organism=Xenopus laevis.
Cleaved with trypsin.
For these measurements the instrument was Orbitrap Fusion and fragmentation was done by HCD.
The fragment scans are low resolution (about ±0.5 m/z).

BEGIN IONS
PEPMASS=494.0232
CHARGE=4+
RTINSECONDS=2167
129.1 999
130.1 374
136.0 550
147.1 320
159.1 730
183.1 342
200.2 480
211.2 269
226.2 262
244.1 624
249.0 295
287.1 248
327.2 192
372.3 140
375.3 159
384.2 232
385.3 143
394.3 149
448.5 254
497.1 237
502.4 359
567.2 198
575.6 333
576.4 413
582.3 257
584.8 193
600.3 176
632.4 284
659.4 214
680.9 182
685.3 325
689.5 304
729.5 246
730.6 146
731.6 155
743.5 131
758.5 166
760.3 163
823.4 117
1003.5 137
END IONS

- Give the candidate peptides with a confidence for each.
  TGQPLVNIFTDKETGKPK (very strong)

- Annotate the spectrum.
  y1 = 147.1, y2 = 244.1, y3 = 372.3, y6 = 659.4, y7^2+ = 394.3, y9 = 1003.5, y9^2+ = 502.4, y10^2+ = 575.6, y11^2+ = 632.4, y12^2+ = 689.5, b2 = 159.1, b3 = 287.1, b4 = 384.2, b8 = 823.4, y1-H2O = 129.1, y2-H2O = 226.2, b11-H2O^2+ = 584.8

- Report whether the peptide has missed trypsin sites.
  Yes, 1: after K12.

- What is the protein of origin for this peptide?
  RNA-binding protein EWS isoform X1 (ewsr1.S, A0A8J0V6B1), residues 424 to 441; the same sequence is also encoded elsewhere (other genes: 2).

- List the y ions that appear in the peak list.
  y1, y2, y3, y6, y7, y9, y10, y11 and y12.

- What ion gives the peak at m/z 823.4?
  m/z 823.4 represents b8, namely the first 8 residues (TGQPLVNI), charge 1+.